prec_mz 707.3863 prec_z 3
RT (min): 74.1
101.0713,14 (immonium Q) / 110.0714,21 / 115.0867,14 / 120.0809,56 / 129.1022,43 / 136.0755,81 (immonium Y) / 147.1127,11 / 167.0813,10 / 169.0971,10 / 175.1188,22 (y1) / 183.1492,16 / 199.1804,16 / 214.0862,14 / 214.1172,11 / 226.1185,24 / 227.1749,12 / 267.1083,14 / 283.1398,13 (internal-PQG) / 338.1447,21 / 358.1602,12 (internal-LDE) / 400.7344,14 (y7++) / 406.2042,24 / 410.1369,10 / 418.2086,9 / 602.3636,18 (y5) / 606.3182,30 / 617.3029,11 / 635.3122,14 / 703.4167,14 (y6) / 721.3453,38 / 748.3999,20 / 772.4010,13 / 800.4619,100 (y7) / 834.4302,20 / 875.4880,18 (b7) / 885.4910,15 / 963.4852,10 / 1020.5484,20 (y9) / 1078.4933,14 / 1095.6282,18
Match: LKLDELYPQGYPTSLVQR, 90%
PTMs: none | Molecular formula: C97H154N24O29 | Theoretical neutral mass: 2119.1314 Da | Precursor mass error: +2.7 ppm | Intensity explained: 37% | Backbone bonds with an ion: 6 of 17 | Neutral mass: 2119.137 Da | Order not shown by the fragments: L1-Y7, P8-Q9, G10-Y11, S14-Q17
Another precursor seems to contribute: EHAPSIIFM(+15.99)DEIDSIGSSR [z=3] - b2 267.1083, b3 338.1447, y4 406.2042, y6 606.3182, b6 635.3122, y7 721.3453, b7 748.3999, y8 834.4302

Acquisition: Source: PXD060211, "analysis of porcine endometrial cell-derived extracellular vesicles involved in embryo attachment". This one is from Sus scrofa domesticus. Conditions of this sample: strain: primary endometrial cells; material: extracellular vesicles from cell culture medium; medium: DMEM without fetal bovine serum. Enzyme: trypsin. Instrument of acquisition: Q Exactive.